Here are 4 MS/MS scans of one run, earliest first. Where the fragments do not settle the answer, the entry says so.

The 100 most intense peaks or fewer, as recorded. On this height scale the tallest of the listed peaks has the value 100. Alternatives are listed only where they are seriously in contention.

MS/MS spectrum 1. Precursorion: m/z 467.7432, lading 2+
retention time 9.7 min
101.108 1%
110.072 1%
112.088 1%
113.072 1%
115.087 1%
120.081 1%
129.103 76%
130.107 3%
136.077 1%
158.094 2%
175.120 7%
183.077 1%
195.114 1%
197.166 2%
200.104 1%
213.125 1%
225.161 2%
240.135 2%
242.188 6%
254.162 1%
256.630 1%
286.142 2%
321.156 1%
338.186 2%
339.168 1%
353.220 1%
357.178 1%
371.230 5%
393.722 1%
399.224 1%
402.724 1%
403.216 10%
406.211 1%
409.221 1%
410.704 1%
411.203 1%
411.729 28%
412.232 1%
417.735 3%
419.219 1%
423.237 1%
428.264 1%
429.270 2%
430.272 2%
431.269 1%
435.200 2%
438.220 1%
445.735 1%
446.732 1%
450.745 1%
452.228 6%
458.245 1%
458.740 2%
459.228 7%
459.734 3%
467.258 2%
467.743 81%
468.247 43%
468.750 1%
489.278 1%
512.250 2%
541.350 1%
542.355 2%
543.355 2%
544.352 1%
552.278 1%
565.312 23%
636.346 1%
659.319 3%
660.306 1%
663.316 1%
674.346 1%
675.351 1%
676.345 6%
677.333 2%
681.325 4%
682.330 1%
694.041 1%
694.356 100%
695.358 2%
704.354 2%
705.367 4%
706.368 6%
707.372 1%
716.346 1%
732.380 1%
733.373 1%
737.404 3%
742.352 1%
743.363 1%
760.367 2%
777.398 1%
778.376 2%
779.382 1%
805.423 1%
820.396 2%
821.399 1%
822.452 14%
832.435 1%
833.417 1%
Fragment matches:
mz,ion
175.120,y1
423.237,y3
552.278,y4
681.325,y5
419.219,y6++
254.162,b2
512.250,b4
256.630,b4++
659.319,b5
760.367,b6
158.094,y1-NH3
406.211,y3-NH3
663.316,y5-H2O
820.396,y6-NH3
410.704,y6-NH3++
321.156,b5-H2O++
742.352,b6-H2O
458.740,parent-H2O++
459.228,parent-NH3++
467.743,parent++
112.088,imm R-NH3
120.081,imm F
411.203,y6-NH3++ isotope
459.734,parent-NH3++ isotope
468.247,parent++ isotope
468.750,parent++ 2nd isotope
682.330,y5 isotope
821.399,y6-NH3 isotope
Candidate peptides: {"PREEFTR": 0.80}

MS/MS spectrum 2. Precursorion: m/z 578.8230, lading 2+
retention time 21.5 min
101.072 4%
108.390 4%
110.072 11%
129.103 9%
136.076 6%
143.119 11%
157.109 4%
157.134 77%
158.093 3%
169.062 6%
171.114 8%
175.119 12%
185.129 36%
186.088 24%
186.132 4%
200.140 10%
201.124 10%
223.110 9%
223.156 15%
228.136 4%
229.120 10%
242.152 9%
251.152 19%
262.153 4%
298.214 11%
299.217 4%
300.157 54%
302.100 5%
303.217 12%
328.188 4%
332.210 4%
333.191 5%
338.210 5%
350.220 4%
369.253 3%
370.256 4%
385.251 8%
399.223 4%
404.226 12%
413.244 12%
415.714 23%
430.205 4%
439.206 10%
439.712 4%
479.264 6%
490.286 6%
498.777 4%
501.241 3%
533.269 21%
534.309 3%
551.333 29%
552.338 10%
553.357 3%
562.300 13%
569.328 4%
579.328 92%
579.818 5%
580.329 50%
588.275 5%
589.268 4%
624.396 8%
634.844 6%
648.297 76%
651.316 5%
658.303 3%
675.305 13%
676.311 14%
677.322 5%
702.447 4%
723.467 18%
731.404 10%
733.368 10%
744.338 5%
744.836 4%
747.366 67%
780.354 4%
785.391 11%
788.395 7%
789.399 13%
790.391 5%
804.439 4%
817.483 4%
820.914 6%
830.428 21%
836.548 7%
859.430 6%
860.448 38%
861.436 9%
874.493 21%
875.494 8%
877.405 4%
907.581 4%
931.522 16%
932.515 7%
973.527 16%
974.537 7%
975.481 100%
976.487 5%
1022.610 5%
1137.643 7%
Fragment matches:
mz,ion
175.119,y1
430.205,y4
501.241,y5
588.275,y6
675.305,y7
788.395,y8
859.430,y9
185.129,b2
298.214,b3
369.253,b4
157.109,y1-H2O
158.093,y1-NH3
157.134,a2
186.132,b2 isotope
299.217,b3 isotope
Candidate peptides: {"AILALSSATN[-17.0265]GR": 0.70}

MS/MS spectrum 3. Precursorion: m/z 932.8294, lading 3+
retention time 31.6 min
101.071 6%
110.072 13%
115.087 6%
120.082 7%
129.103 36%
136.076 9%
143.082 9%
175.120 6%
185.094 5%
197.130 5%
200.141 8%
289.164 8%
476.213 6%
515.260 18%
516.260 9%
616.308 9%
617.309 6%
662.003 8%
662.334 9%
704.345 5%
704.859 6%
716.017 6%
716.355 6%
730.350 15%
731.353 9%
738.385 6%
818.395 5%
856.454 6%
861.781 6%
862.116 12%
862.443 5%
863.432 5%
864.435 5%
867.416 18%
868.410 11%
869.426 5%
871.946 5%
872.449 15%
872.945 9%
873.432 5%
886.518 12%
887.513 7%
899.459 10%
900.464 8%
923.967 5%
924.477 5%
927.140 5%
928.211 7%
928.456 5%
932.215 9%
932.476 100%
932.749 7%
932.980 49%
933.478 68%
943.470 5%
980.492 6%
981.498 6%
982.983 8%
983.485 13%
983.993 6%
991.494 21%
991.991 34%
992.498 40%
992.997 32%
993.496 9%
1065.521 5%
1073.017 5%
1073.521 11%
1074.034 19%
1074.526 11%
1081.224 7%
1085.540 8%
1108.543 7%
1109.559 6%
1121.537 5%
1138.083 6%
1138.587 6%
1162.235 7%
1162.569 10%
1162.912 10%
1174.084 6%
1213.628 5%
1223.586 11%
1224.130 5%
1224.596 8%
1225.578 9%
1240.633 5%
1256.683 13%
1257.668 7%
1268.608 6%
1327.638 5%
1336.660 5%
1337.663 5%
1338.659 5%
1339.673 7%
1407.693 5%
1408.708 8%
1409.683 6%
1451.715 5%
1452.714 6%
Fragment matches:
mz,ion
886.518,y9
1256.683,y12
861.781,y23+++
899.459,b8
1085.540,b9
1213.628,b10
1327.638,b11
129.103,y1-H2O
1224.130,b22-NH3++
101.071,imm Q
110.072,imm H
136.076,imm Y
862.116,y23+++ isotope
862.443,y23+++ 2nd isotope
900.464,b8 isotope
Candidate peptides: {"LVHDGYTLWQNLVNQQGGLNVNGKK as its M+1 isotope": 0.85}
Formula: C124H195N37O37; Bonds covered: 7 of 24; Order not fixed by the main ion series: L1-V2, H3-L8, L12-V13, N14-Q16, G17-K25

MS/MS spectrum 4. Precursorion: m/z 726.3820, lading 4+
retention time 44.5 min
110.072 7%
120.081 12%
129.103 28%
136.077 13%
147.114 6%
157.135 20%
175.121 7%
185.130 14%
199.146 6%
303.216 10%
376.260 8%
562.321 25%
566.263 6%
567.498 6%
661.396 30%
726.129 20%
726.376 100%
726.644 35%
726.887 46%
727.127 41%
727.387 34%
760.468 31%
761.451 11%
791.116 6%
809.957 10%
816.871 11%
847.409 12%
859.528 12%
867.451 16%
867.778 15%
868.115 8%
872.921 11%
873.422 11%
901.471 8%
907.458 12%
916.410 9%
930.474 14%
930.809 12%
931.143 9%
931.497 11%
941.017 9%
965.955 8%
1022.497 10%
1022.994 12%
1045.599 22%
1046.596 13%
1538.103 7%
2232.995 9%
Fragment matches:
mz,ion
147.114,y1
376.260,y3
562.321,y5
661.396,y6
760.468,y7
859.528,y8
1045.599,y10
809.957,y15++
930.474,y25+++
185.130,b2
872.921,b15++
1022.497,b18++
129.103,y1-H2O
157.135,a2
199.146,int(VV)
110.072,imm H
120.081,imm F
873.422,b15++ isotope
930.809,y25+++ isotope
931.143,y25+++ 2nd isotope
1022.994,b18++ isotope
1046.596,y10 isotope
Candidate peptides: {"IAW[+31.9898]EEAEHASKFAELLGEVVVADTKK": 0.35}

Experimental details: Sample species: Acididesulfobacillus acetoxydans. Cells sonicated, proteins reduced, alkylated, captured by protein aggregation capture, trypsin digested, C8 cleanup; nanoLC EASY-nLC1000 C18 50 min gradient, Orbitrap Exploris 480 DDA, MaxQuant LFQ. Sample details: strain: DSM 29876; material: cells; medium: anoxic basal medium with glycerol and yeast extract; time: mid-exponential phase; treatment: nitrate as electron acceptor (20 mM nitrate). Enzymatic digestion was performed using trypsin. Data were collected with HCD fragmentation on Orbitrap Exploris 480.